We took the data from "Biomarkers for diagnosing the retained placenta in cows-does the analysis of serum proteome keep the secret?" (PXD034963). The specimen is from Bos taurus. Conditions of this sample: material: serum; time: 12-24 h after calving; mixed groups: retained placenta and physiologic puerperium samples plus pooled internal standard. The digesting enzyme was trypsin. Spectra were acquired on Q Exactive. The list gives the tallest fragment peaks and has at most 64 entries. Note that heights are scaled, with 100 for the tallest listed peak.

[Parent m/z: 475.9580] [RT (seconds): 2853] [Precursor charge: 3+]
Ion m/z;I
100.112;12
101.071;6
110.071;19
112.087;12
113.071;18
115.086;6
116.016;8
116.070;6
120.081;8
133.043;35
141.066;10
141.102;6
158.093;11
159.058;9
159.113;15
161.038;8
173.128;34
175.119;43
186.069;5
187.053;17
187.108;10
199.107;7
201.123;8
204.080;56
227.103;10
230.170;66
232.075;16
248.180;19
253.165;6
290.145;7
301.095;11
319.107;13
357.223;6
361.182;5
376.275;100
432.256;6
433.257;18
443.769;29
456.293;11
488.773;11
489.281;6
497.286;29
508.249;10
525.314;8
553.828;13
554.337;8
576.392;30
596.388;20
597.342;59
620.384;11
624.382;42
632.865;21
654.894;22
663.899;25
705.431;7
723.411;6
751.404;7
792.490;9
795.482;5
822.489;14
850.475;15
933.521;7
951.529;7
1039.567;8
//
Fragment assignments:
376.275,y1
576.392,y3
705.431,y4
620.384,y9++
663.899,y10++
187.108,b2
456.293,b4
624.382,b6
850.475,b8
951.529,b9
654.894,y10-H2O++
933.521,b9-H2O
159.113,a2
596.388,a6
357.223,int SIR
112.087,immonium R-NH3
230.170,cleaved tag
Candidate sequences:
* VSIRPAPETVK[TMT6plex] [0.99]
Modified residues: a TMT 6/10/11-plex tag on K11 | Formula: C61[13C]4H113N16[15N]O18 | Bond coverage: 8 of 10 | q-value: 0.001 | Observed mass: 1424.852 Da | Order not shown by the fragments: I3-R4, P5-A6